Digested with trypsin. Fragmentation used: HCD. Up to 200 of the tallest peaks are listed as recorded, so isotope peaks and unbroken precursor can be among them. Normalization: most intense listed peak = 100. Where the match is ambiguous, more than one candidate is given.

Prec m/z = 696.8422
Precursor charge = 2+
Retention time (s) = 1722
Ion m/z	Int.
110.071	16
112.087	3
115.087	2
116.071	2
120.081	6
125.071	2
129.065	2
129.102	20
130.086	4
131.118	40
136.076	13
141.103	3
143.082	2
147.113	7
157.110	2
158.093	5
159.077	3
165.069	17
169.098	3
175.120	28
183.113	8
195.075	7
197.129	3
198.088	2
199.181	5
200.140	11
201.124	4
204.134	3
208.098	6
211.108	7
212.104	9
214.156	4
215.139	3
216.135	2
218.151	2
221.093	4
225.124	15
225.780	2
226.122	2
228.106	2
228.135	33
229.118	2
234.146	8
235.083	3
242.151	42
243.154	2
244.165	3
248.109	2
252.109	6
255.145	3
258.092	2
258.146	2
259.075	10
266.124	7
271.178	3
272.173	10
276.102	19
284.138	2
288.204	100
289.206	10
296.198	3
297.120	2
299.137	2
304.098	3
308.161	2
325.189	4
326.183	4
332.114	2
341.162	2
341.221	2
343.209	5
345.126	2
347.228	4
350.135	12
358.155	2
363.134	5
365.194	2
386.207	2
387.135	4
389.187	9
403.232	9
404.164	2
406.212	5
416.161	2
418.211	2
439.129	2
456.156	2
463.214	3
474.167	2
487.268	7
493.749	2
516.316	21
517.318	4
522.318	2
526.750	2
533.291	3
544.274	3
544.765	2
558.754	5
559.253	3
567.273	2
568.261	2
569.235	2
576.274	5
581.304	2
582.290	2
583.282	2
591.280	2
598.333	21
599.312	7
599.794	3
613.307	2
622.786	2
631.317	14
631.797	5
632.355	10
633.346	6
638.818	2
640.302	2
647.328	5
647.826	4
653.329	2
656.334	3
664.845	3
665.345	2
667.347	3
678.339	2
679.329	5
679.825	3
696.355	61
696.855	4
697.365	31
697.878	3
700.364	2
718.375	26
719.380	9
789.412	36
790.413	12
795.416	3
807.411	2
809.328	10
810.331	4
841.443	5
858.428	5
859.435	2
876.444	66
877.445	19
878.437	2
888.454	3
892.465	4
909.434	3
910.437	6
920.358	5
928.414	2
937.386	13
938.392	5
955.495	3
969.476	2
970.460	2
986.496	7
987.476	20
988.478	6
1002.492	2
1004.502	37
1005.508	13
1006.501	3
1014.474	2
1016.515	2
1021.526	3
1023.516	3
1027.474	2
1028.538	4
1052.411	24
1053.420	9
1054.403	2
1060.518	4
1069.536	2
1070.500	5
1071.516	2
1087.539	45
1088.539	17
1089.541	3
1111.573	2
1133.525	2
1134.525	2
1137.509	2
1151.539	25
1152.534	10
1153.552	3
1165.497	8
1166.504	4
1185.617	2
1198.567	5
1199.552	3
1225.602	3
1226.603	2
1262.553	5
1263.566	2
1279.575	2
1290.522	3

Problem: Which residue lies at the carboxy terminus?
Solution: Arginine, R.

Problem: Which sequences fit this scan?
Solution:
1) LQM[+15.9949]QSASDLDLR 0.99

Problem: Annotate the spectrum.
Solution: 175.120 is y1, 288.204 is y2, 403.232 is y3, 516.316 is y4, 718.375 is y6, 789.412 is y7, 876.444 is y8, 1004.502 is y9, 1151.539 is y10, 576.274 is y10++, 640.302 is y11++, 242.151 is b2, 389.187 is b3, 157.110 is y1-H2O, 158.093 is y1-NH3, 271.178 is y2-NH3, 386.207 is y3-NH3, 700.364 is y6-H2O, 858.428 is y8-H2O, 986.496 is y9-H2O, 987.476 is y9-NH3, 493.749 is y9-H2O++, 1087.539 is y10-CH4SO, 1133.525 is y10-H2O, 544.274 is y10-CH4SO++, 567.273 is y10-H2O++, 225.124 is b2-NH3, 325.189 is b3-CH4SO, 214.156 is a2, 664.845 is precursor-CH4SO++, 159.077 is internal-SA, 201.124 is internal-DL-CO, 229.118 is internal-DL, 248.109 is internal-QM[+15.9949]-CO, 276.102 is internal-QM[+15.9949], 345.126 is internal-M[+15.9949]QS-H2O, 363.134 is internal-M[+15.9949]QS, 404.164 is internal-QM[+15.9949]Q, 112.087 is imm R-NH3, 243.154 is b2 isotope, 289.206 is y2 isotope, 517.318 is y4 isotope, 665.345 is precursor-CH4SO++ isotope, 719.380 is y6 isotope, 790.413 is y7 isotope, 859.435 is y8-H2O isotope, 877.445 is y8 isotope, 988.478 is y9-NH3 isotope, 1005.508 is y9 isotope, 1088.539 is y10-CH4SO isotope, 1089.541 is y10-CH4SO 2nd isotope, 1134.525 is y10-H2O isotope, 1152.534 is y10 isotope

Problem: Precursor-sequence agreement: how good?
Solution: By calculation the m/z is 696.8430, which means an error of -1.2 ppm.

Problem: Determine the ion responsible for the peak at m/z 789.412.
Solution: m/z 789.412: y7, the last 7 residues (ASDLDLR), charge 1+.